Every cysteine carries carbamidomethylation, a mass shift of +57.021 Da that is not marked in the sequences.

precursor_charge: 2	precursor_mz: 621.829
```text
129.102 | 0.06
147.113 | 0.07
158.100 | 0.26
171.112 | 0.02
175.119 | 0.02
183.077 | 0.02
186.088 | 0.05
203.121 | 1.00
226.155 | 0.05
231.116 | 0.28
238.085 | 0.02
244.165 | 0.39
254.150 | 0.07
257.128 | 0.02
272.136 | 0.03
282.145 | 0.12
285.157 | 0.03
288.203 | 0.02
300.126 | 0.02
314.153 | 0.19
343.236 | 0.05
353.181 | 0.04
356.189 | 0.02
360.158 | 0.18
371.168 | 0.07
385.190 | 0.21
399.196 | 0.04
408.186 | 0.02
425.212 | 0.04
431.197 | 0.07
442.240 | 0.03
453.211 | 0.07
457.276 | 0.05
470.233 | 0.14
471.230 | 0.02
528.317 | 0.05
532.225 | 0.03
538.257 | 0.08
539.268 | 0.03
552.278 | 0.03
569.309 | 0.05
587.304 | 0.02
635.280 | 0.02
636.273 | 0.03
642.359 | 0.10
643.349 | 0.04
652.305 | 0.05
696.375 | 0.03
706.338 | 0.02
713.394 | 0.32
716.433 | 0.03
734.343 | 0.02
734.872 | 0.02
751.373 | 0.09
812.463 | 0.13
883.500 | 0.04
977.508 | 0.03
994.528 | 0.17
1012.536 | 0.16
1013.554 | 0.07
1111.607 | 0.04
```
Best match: MVT[+27.9949]AVANANVPK, high
Formula: C53H91N15O17S; Calculated monoisotopic mass: 1241.6438 Da; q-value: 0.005; Precursor neutral mass: 1241.643 Da
Interpreted peaks:
203.121,a2
244.165,y2
713.394,y7
231.116,b2
360.158,b3
994.528,y10-H2O
1012.536,y10
812.463,y8
642.359,y6
431.197,b4
371.168,int. ANAN
147.113,y1
129.102,y1-H2O
226.155,y2-H2O
343.236,y3
528.317,y5
186.088,int. AN
457.276,y4
399.196,int. NANV
883.500,y9
1111.607,y11
285.157,int. VAN
696.375,y7-NH3
171.112,int. AV

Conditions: The study's record names Legionella pneumophila subsp. pneumophila and Legionella pneumophila subsp. pneumophila str. Philadelphia 1. StrepXT affinity purification, SDS-PAGE, gel band excision, digestion, LC-MS/MS on Orbitrap Exploris 240. The sample: strain: Philadelphia 1 (ATCC 33152); extract: StrepXT affinity purification, SDS-PAGE gel band. The proteins underwent trypsin digestion. The experiment used Orbitrap Exploris 240 as its mass spectrometer.